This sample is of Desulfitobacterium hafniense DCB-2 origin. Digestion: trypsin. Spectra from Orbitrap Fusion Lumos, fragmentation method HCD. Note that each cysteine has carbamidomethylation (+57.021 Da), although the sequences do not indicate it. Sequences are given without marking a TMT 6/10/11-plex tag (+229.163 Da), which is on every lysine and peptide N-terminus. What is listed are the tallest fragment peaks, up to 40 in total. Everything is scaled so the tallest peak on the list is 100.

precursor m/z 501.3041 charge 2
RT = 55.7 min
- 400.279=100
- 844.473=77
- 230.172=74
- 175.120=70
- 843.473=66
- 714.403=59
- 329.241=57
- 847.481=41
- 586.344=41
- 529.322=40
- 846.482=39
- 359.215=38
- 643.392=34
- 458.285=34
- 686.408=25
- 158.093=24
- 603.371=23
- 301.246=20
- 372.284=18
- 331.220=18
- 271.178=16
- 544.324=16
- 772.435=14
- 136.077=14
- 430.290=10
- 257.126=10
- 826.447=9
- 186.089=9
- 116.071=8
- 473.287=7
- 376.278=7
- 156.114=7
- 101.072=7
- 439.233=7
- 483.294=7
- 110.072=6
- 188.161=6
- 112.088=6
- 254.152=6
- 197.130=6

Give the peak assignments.
y_1: 175.120
y_4: 473.287
y_5: 544.324
y_6: 643.392
b_1: 359.215
b_2: 458.285
b_3: 529.322
b_4: 586.344
b_5: 714.403
y_1-NH3: 158.093
y_2-NH3: 271.178
a_1: 331.220
a_2: 430.290
a_5: 686.408
internal-AGQ: 257.126
immonium Q: 101.072
immonium R-NH3: 112.088
intact tag: 230.172

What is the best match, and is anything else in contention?
Q[+0.9840]VAGQLR
Reliability: almost certain
Not ruled out: n/a

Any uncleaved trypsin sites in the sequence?
No.

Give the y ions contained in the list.
y1, y4, y5 and y6.

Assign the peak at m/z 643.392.
Ion: y_6. m/z: 643.392. Corresponds to the last 6 residues (VAGQLR), charge 1+.

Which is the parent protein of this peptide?
ATP synthase subunit alpha (atpA, B8FZ36), residues 377 to 383.